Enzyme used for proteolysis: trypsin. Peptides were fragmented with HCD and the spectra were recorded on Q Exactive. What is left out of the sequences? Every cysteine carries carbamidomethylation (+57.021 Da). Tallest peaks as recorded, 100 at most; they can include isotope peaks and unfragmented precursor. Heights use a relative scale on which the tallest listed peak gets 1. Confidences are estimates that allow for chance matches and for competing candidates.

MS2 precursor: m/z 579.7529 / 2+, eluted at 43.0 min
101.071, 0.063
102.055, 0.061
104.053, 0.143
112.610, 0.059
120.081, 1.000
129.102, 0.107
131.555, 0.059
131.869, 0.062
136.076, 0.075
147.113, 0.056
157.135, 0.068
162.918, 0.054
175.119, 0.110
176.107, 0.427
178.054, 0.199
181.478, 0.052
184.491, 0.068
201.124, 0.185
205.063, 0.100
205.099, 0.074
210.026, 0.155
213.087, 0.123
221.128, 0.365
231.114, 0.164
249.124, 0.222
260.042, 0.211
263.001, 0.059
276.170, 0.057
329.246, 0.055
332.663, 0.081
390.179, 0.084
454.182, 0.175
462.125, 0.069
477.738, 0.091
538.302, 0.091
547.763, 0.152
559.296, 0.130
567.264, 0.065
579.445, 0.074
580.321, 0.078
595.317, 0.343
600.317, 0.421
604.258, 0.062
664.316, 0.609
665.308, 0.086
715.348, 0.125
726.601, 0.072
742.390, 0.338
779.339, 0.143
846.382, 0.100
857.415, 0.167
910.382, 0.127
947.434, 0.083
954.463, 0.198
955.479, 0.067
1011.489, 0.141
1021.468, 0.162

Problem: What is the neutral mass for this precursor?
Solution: Take the m/z, subtract 1.00728, multiply what remains by 2, and you get 1157.491 Da.

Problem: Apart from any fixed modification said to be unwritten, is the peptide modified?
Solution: Yes, namely oxidation on M7.

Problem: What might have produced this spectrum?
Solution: FTMDPIM[+15.9949]CK (prob. 99%)

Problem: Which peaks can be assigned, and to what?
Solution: 147.11 = y1, 454.18 = y3, 567.26 = y4, 664.32 = y5, 332.66 = y5++, 779.34 = y6, 390.18 = y6++, 910.38 = y7, 249.12 = b2, 129.10 = y1-H2O, 600.32 = y5-CH4SO, 715.35 = y6-CH4SO, 846.38 = y7-CH4SO, 947.43 = y8-CH4SO, 231.11 = b2-H2O, 221.13 = a2, 104.05 = imm(M), 120.08 = imm(F)

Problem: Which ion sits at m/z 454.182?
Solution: At m/z 454.182 the ion is y3, which denotes the last 3 residues (MCK), charge 1+.

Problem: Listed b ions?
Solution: b2.